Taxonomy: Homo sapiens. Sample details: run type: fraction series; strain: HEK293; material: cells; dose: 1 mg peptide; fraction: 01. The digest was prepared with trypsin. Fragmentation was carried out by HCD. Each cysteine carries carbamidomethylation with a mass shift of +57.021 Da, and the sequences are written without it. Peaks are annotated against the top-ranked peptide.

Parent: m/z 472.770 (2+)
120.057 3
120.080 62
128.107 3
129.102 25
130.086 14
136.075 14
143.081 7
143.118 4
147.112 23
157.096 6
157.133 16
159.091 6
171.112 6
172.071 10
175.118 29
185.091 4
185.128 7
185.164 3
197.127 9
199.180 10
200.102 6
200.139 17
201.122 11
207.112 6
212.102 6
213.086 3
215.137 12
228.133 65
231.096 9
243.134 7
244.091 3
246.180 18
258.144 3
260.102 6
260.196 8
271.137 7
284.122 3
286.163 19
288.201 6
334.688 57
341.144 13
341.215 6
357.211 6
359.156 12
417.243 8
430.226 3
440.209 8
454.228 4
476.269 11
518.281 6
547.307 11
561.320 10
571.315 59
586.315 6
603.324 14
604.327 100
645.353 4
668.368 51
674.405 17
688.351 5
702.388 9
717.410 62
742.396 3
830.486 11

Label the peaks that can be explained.
129.102 = y1-H2O, 130.086 = y1-NH3, 147.112 = y1, 200.139 = a2, 228.133 = b2, 246.180 = y2, 341.215 = b3, 357.211 = y3-H2O, 359.156 = GATE internal, 476.269 = y4, 547.307 = y5, 586.315 = y6-H2O, 604.327 = y6, 717.410 = y7, 830.486 = y8

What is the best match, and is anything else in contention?
1. (carb)-AILGATEVK, probability 99%

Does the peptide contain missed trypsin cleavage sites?
None present.